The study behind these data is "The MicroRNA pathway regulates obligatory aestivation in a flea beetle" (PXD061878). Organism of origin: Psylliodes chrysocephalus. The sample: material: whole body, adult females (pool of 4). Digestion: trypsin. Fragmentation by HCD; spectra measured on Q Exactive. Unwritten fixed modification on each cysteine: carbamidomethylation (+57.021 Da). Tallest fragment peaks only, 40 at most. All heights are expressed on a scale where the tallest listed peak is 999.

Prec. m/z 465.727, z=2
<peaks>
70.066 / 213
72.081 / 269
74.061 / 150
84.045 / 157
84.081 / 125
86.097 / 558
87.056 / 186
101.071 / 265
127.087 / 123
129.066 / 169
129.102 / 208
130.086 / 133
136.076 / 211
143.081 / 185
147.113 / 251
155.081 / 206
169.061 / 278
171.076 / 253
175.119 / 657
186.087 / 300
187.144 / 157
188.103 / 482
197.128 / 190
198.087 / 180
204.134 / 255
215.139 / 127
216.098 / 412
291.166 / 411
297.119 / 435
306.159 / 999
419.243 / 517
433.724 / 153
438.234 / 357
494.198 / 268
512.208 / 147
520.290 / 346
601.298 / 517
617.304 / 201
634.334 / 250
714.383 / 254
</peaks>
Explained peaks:
y(1) +R 175.119
y(2) +M 306.159
y(3) +I 419.243
y(4) +T 520.290
y(5) +N 634.334
b(2) +(pyro)-QG 169.061
b(3) +Q 297.119
b(5) +NT 512.208
y(5)-NH3 617.304
b(5)-H2O 494.198
a(1) 84.045
int GQ 186.087
int TI-CO 187.144
int NT-CO 188.103
int TI-H2O 197.128
int NT-H2O 198.087
int TI 215.139
int NT 216.098
imm(T) 74.061
imm(L/I) 86.097
imm(N) 87.056
imm(Q) 101.071
Assignment: (pyro)-QGQNTIMR - confident
Elemental formula: C37H63N13O13S
Calculated monoisotopic mass: 929.4389 Da
Bond coverage: 6 of 7
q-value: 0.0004
Protein: Tyrosinase copper-binding domain-containing protein (PSYICH_LOCUS2862, A0A9P0CNQ5)
Residues: 536-543
Observed mass: 929.439 Da
Residues the ladder does not order: Q1-G2